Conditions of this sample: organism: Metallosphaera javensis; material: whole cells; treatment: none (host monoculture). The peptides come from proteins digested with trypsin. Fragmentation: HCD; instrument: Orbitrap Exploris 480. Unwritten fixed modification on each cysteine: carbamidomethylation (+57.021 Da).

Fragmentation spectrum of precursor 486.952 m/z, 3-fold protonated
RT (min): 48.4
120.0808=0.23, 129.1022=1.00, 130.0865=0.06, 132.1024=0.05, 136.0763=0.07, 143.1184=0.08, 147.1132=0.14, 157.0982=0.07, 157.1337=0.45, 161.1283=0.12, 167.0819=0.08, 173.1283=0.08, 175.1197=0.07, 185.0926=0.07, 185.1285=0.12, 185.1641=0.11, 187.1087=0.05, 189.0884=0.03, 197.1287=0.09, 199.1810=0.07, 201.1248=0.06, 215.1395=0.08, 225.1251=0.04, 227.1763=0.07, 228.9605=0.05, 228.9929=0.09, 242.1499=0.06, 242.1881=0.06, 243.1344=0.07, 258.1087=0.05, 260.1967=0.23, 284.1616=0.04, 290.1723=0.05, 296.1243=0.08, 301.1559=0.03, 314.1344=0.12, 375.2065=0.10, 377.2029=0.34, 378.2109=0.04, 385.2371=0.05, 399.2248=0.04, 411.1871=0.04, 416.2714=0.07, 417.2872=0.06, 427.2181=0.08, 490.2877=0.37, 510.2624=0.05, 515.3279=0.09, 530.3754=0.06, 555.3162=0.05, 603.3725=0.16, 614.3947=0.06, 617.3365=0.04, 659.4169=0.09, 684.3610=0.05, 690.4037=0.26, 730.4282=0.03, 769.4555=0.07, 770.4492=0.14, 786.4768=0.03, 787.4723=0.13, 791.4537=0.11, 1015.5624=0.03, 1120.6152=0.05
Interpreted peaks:
m/z 129.1022: y1-H2O
m/z 490.2877: y4
m/z 377.2029: y3
m/z 690.4037: y6
m/z 603.3725: y5
m/z 147.1132: y1
m/z 314.1344: int PSE
m/z 791.4537: y7
m/z 296.1243: int PSE-H2O
m/z 427.2181: int PSEL
m/z 769.4555: b7
m/z 130.0865: y1-NH3
m/z 242.1881: b2
m/z 555.3162: b5
m/z 290.1723: y2
m/z 1120.6152: y10
m/z 1015.5624: y9-H2O
Likeliest peptide: LKPSELTSLISE(me)K 90%
Modified residues: methylation on E12; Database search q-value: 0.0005; Residues whose order the peaks leave open: L1-K2, S4-E5